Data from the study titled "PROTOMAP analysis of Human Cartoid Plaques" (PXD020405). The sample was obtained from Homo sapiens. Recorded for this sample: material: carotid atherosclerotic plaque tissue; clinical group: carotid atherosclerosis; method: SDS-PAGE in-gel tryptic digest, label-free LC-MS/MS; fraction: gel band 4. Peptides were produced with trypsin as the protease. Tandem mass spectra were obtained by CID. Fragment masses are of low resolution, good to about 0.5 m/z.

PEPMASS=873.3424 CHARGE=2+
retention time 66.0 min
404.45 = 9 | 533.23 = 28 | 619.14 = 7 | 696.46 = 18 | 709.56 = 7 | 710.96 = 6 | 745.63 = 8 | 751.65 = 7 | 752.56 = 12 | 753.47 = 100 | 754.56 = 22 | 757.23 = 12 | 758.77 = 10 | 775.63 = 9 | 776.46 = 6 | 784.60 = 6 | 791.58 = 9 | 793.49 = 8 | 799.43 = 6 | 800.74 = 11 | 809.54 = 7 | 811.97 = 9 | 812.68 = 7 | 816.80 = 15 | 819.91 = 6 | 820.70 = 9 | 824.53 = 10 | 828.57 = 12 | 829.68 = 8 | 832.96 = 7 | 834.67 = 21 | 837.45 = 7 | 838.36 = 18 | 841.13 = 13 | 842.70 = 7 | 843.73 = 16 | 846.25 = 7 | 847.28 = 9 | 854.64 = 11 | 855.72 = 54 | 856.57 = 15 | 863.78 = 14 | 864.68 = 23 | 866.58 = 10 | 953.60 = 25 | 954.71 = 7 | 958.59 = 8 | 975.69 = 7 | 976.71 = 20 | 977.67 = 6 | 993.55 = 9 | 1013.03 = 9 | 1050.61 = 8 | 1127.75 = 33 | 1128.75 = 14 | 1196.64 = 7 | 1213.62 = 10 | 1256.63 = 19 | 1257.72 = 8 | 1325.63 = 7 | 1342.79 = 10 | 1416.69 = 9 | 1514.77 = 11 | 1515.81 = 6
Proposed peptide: AGNSC[Carbamidomethyl]EC[Propionamide]SLGYEGDGR (confidence 0.90)
Modifications: carbamidomethylation on C5 and propionamide on C7 | Chemical formula: C67H104N22O29S2 | Calculated mass: 1744.6781 Da | Precursor error: -4.5 ppm | Explained intensity: 49% | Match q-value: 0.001 | Residues the ladder does not order: A1-G2, G13-D14, G15-R16
Annotation: y(4) at 404.45; y(5) at 533.23; y(6) at 696.46; y(13) 2+ at 752.56; y(7) at 753.47; y(7) iso1 at 754.56; b(7) at 793.49; y(14) 2+ at 809.54; precursor-H2O 2+ at 864.68; y(8) at 866.58; y(9) at 953.60; y(9) iso1 at 954.71; b(9) at 993.55; b(10) at 1050.61; y(10) at 1127.75; y(10) iso1 at 1128.75; b(11)-NH3 at 1196.64; b(11) at 1213.62; y(11) at 1256.63; y(11) iso1 at 1257.72; b(12)-NH3 at 1325.63; b(12) at 1342.79; y(12) at 1416.69; b(14) at 1514.77; b(14) iso1 at 1515.81